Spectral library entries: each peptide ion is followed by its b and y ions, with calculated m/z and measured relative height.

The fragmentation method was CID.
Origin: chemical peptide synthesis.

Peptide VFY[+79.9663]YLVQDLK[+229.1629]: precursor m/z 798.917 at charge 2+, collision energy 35
376.276	51	y1
472.803	5	y6^2+
489.360	47	y2
490.174	12	b3
604.387	3	y3
653.237	2	b4
675.849	3	y8^2+
732.445	100	y4
749.383	19	y9^2+
766.321	19	b5
831.514	4	y5
865.390	11	b6
944.598	3	y6
993.448	1	b7
1107.661	3	y7
1108.475	23	b8
1221.559	18	b9

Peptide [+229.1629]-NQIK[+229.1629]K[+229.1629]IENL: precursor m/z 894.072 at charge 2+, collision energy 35
344.213	3	b1
472.272	7	b2
585.356	5	b3
601.897	3	y6^2+
650.439	34	b5^2+
658.439	2	y7^2+
706.981	27	b6^2+
722.469	6	y8^2+
771.503	61	b7^2+
828.524	100	b8^2+
845.529	9	y5
942.614	6	b4
1202.787	10	y6
1315.871	4	y7
1443.930	3	y8
1541.998	1	b7

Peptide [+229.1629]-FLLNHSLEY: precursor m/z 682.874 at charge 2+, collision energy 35
427.758	10	b5^2+
471.274	25	b6^2+
490.323	1	b2
527.816	13	b7^2+
592.337	100	b8^2+
603.407	3	b3
648.299	3	y5
717.450	11	b4
762.342	1	y6
854.509	8	b5
941.541	6	b6
1054.625	2	b7

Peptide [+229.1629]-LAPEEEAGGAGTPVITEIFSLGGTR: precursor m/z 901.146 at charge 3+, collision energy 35
276.167	3	y2
333.188	21	y3
343.254	8	b1
369.201	1	y7^2+
390.210	70	y4
414.291	29	b2
490.264	3	y9^2+
503.294	29	y5
511.344	1	b3
540.788	5	y10^2+
590.326	82	y6
597.330	7	y11^2+
640.387	16	b4
646.864	3	y12^2+
695.390	79	y13^2+
737.394	59	y7
745.914	51	y14^2+
769.429	21	b5
774.425	21	y15^2+
838.454	15	y17^2+
850.478	34	y8
866.965	12	y18^2+
967.005	4	y20^2+
969.509	26	b7
979.521	21	y9
1026.531	23	b8
1031.526	1	y21^2+
1080.568	42	y10
1083.552	23	b9
1096.047	1	y22^2+
1154.589	68	b10
1180.092	4	y24^2+
1193.652	33	y11
1211.611	14	b11
1292.721	14	y12
1312.658	90	b12
1389.774	100	y13
1490.821	10	y14
1508.779	8	b14
1547.843	15	y15
1621.864	7	b15

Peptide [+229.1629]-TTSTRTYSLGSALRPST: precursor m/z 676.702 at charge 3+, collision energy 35
230.629	4	y4^2+
287.171	1	y5^2+
304.150	7	y3
331.218	3	b1
388.727	10	b5^2+
432.266	3	b2
439.251	3	b6^2+
460.251	4	y4
519.298	4	b3
520.782	3	b7^2+
564.298	10	b8^2+
573.336	8	y5
576.306	100	y11^2+
620.345	14	b4
626.830	4	y12^2+
644.373	18	y6
649.351	7	b10^2+
692.867	13	b11^2+
704.881	1	y13^2+
728.386	44	b12^2+
731.405	10	y7
755.405	3	y14^2+
776.446	8	b5
784.928	34	b13^2+
788.426	37	y8
798.921	4	y15^2+
849.444	25	y16^2+
862.978	6	b14^2+
877.494	3	b6
901.510	13	y9
988.542	11	y10
1151.605	6	y11
1252.653	6	y12

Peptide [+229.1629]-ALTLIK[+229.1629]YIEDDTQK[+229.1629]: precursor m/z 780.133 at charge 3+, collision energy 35
301.207	9	b1
376.276	13	y1
414.291	10	b2
504.334	6	y2
515.339	11	b3
549.886	23	b6^2+
605.382	58	y3
628.423	14	b4
631.418	44	b7^2+
687.960	39	b8^2+
720.409	47	y4
741.507	12	b5
752.481	30	b9^2+
799.445	17	y9^2+
809.995	85	b10^2+
835.436	21	y5
855.988	18	y10^2+
867.508	100	b11^2+
912.530	7	y11^2+
918.032	8	b12^2+
963.053	27	y12^2+
964.478	29	y6
982.061	15	b13^2+
1019.595	24	y13^2+
1077.562	14	y7
1098.765	3	b6
1240.626	12	y8
1261.828	2	b7
1374.912	2	b8
1503.955	1	b9
1597.884	2	y9
1618.982	2	b10
1734.009	2	b11

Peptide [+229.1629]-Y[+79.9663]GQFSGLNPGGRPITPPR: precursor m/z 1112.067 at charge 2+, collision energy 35
369.224	18	y3
470.272	6	y4
473.200	5	b1
524.307	2	y10^2+
530.221	2	b2
581.328	2	y11^2+
583.356	2	y5
637.870	2	y12^2+
658.280	8	b3
666.381	2	y13^2+
680.409	33	y6
709.897	3	y14^2+
772.366	3	b12^2+
783.431	6	y15^2+
805.348	11	b4
820.893	2	b13^2+
836.510	6	y7
847.460	6	y16^2+
875.971	16	y17^2+
877.435	6	b14^2+
892.380	5	b5
893.532	7	y8
949.402	7	b6
950.553	8	y9
976.485	7	b16^2+
1025.011	16	b17^2+
1047.606	100	y10
1161.649	12	y11
1176.529	54	b8
1273.582	4	b9
1274.733	4	y12
1330.603	5	b10
1331.754	13	y13
1387.625	4	b11
1418.786	8	y14
1543.726	26	b12
1565.855	4	y15
1693.913	1	y16
1750.935	5	y17
1753.862	8	b14
1854.910	4	b15
1951.963	4	b16